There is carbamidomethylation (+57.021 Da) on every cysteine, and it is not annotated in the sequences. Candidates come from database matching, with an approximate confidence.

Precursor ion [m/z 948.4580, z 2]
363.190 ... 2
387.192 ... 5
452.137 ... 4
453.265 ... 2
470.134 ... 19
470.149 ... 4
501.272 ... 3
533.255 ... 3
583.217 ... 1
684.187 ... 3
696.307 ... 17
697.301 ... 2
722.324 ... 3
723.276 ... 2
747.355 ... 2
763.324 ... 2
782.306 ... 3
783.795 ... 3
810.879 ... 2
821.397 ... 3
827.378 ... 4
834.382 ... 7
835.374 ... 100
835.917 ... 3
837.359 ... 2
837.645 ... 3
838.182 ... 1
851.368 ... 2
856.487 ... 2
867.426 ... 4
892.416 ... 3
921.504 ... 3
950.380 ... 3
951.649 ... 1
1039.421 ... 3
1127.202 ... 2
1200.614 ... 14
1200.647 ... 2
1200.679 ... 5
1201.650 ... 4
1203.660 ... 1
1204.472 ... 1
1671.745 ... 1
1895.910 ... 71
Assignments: 533.26 y4; 747.36 y6; 834.38 y7; 1200.61 y11; 722.32 y12++; 835.37 y14++; 453.27 b4; 696.31 b5; 387.19 y3-H2O; 1895.91 precursor; 470.13 internal PEY[Phospho]; 583.22 internal LPEY[Phospho]; 723.28 internal PEY[Phospho]PGV
Best candidate: LLPEY[Phospho]PGVLSDVQEEK (prob. 90%)
Modifications: phosphorylation on Y5
Chemical formula: C82H131N18O31P
Mass error: +2.6 ppm
Stretches of unproven order: P3-E4, P6-L9, D11-V12, Q13-K16

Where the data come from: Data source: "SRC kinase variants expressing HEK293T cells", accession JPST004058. organism=Homo sapiens. Protein digestion was performed with trypsin.